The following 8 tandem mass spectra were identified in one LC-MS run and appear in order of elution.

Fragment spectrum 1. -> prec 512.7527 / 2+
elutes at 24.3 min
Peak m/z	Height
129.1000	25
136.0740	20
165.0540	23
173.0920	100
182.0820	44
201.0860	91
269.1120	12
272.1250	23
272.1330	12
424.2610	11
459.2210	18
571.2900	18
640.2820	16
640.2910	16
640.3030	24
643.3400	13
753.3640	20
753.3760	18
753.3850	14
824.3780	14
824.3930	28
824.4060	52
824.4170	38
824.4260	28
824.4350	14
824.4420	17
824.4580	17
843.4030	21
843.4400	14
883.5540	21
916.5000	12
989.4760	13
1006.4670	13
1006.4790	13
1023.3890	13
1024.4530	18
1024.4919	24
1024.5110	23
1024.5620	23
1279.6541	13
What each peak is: immonium Y at 136.0740, a2 at 173.0920, y1 at 182.0820, b2 at 201.0860, y2 at 269.1120, b3 at 272.1250, internal KENS at 459.2210, y5 at 640.2910, y6 at 753.3760, y7 at 824.4170, prec at 1024.4919
Sequence: AEALKENSY - very high
Formula: C44H69N11O17 | Mass error: +3.5 ppm | Species: Homo sapiens | Stretches of unproven order: A1-E2, K5-N7

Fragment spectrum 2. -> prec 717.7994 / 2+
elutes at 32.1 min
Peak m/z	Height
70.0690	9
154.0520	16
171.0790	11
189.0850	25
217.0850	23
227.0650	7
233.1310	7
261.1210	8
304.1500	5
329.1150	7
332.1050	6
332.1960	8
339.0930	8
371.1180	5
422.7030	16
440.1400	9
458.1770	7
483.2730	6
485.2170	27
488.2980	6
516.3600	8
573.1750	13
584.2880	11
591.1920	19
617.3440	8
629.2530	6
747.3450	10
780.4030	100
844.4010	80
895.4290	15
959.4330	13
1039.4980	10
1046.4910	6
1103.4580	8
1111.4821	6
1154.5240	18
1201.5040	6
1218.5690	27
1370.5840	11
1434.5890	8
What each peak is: a2 at 189.0850, b2 at 217.0850, internal PY at 261.1210, y2 at 329.1150, b3 at 332.1050, b4-H2O at 371.1180, y6++ at 422.7030, y3 at 485.2170, b6-H2O at 573.1750, y4 at 584.2880, b6 at 591.1920, y5 at 747.3450, y6-CH4SO at 780.4030, y6 at 844.4010, y7-CH4SO at 895.4290, y7 at 959.4330, y10-NH3 at 1201.5040, prec at 1434.5890
Sequence: SEDGSDPYVRM[Oxidation]Y - very high
Formula: C60H87N15O24S | Mass error: +5.1 ppm | Species: Homo sapiens | Stretches of unproven order: S1-E2, G4-S5, M11-Y12

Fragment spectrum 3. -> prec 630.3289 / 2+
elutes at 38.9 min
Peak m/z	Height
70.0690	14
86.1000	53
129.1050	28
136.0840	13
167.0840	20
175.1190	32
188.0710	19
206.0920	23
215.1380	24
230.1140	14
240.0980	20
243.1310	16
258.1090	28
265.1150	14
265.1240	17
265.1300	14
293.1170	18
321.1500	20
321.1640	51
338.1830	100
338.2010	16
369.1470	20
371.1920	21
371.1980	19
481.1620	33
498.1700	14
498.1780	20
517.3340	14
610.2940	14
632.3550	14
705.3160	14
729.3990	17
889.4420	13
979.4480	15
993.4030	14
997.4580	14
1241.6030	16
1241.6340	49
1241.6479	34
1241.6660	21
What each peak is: a2 at 230.1140, b2-H2O at 240.0980, b2 at 258.1090, b3-NH3 at 369.1470, b4-NH3 at 498.1780, y5 at 517.3340, b5-H2O at 610.2940, y6 at 632.3550, b9-H2O at 997.4580
Sequence: QEQEIDGKSLL - high
Formula: C53H90N14O21 | Mass error: +2.2 ppm | Stretches of unproven order: Q1-E2, Q3-I5, G7-L11

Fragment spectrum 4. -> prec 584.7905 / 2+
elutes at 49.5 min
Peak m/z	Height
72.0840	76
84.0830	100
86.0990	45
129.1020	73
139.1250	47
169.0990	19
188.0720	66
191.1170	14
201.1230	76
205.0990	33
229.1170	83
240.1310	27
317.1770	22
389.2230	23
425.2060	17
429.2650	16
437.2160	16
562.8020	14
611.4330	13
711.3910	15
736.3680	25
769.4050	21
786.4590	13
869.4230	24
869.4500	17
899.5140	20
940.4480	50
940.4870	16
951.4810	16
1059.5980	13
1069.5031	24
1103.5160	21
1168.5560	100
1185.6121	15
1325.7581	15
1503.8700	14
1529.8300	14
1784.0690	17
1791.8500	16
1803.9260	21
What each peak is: immonium L/I at 86.0990, a2 at 201.1230, y1 at 205.0990, b2 at 229.1170, internal KM[Oxidation]L at 389.2230, y6 at 869.4230, y7 at 940.4480, y8 at 1069.5031
Sequence: VEAFEKM[Oxidation]LW - very high
Formula: C55H81N11O15S | Mass error: +2.6 ppm | Species: Homo sapiens | Stretches of unproven order: F4-L8

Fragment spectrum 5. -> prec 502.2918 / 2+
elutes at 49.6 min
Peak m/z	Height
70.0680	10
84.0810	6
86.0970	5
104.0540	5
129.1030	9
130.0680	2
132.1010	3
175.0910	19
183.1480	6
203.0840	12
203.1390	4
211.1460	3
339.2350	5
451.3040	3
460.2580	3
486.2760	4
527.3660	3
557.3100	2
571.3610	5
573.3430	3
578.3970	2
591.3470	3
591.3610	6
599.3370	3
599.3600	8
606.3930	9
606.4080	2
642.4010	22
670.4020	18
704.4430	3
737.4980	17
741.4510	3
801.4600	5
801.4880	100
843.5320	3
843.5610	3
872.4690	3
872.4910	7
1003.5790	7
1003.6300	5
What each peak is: immonium K-NH3 at 84.0810, immonium L/I at 86.0970, immonium M at 104.0540, y1 at 132.1010, a2 at 175.0910, b2 at 203.0840, y2 at 203.1390, internal PLK at 339.2350, internal KM[Oxidation]LA at 460.2580, internal PLKM[Oxidation] at 486.2760, y5 at 591.3470, internal PLKM[Oxidation]L at 599.3600, y6 at 704.4430, y7 at 801.4880, b8 at 872.4690
Sequence: MAPLKM[Oxidation]LAL - very high
Formula: C45H82N10O11S2 | Mass error: +8.4 ppm | Species: Homo sapiens | Stretches of unproven order: M1-A2, K5-L7

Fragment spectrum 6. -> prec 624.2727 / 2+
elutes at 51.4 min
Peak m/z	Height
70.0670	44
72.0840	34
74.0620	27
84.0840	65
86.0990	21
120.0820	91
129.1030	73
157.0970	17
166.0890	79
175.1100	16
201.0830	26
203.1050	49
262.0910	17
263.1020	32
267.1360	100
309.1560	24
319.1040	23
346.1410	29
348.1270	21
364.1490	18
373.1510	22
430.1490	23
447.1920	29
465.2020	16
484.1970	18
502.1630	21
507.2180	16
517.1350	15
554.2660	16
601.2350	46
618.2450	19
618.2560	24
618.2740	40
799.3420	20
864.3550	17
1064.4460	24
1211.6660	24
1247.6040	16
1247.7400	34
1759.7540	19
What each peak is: immonium V at 72.0840, immonium T at 74.0620, immonium F at 120.0820, y1 at 166.0890, b2 at 201.0830, y2 at 267.1360, b3 at 348.1270, y4-H2O at 465.2020, b5-NH3 at 502.1630, b6-NH3 at 601.2350, b6 at 618.2560, b10-H2O at 1064.4460
Sequence: AEM[Oxidation]NGVFDTTF - very high
Formula: C54H78N12O20S | Mass error: +10.6 ppm | Species: Homo sapiens | Stretches of unproven order: A1-E2, N4-V6, F7-T9

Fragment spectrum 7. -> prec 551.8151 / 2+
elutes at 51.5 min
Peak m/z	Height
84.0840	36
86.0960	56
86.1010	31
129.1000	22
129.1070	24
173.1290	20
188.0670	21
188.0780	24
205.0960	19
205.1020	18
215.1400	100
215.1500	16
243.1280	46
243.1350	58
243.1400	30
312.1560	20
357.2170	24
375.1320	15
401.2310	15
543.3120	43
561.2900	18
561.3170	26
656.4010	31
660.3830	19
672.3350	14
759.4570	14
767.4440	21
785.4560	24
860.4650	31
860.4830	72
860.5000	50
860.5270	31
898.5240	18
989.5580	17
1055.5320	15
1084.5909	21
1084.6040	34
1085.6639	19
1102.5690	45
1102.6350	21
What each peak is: immonium L/I at 86.0960, y1 at 205.0960, a2 at 215.1400, b2 at 243.1350, internal KDL at 357.2170, y5 at 660.3830, b7-H2O at 767.4440, b7 at 785.4560, y7 at 860.4830, b8 at 898.5240
Sequence: IETVVKDLW - high
Formula: C52H83N11O15 | Mass error: +7.8 ppm | Species: Homo sapiens | Stretches of unproven order: I1-E2, T3-V4, V5-D7

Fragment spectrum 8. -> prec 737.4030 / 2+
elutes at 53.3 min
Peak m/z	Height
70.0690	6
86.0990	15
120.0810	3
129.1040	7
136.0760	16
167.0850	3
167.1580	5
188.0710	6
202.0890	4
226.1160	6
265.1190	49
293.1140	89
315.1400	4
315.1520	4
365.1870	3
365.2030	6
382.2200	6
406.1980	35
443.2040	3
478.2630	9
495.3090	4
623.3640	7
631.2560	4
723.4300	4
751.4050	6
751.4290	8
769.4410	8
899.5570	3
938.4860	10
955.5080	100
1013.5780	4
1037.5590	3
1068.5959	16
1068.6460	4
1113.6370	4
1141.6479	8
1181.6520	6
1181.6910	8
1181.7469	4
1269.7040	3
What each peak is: immonium L/I at 86.0990, immonium Y at 136.0760, a2 at 265.1190, b2 at 293.1140, internal PQR at 382.2200, b3 at 406.1980, y3-H2O at 443.2040, y7++ at 478.2630, internal LPQR at 495.3090, internal PQRIQ at 623.3640, y7-NH3 at 938.4860, y7 at 955.5080, b8 at 1013.5780, y8 at 1068.5959, a9 at 1113.6370, b9 at 1141.6479, y9 at 1181.6910, b10 at 1269.7040
Sequence: YEILPQRIQQW - very high
Formula: C69H104N18O18 | Mass error: +9.4 ppm | Species: Homo sapiens | Stretches of unproven order: Y1-E2, P5-I8

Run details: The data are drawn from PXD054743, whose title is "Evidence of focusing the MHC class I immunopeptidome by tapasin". The sample derives from Homo sapiens. The study asks whether the peptide-editing chaperone tapasin focuses the MHC class I peptide repertoire toward high-affinity ligands. MHC class I peptides were eluted from 721.220 cells engineered to express tapasin and one of three closely related allomorphs: HLA-B*44:02 (tapasin dependent), HLA-B*44:05 (tapasin independent) or HLA-B*44:05 W147A (tapasin dependent). The peptides of each line were fractionated into pools and analysed by mass spectrometry. The sample: strain: LCL 721.220; material: B-lymphoblast cell line; genotype: HLA-B*44:02 with tapasin; extract: MHC class I immunoaffinity purified peptides, acid eluted; fraction: 5. Which protease was used? None; the peptides were measured undigested. Mass spectrometer used: TripleTOF 5600.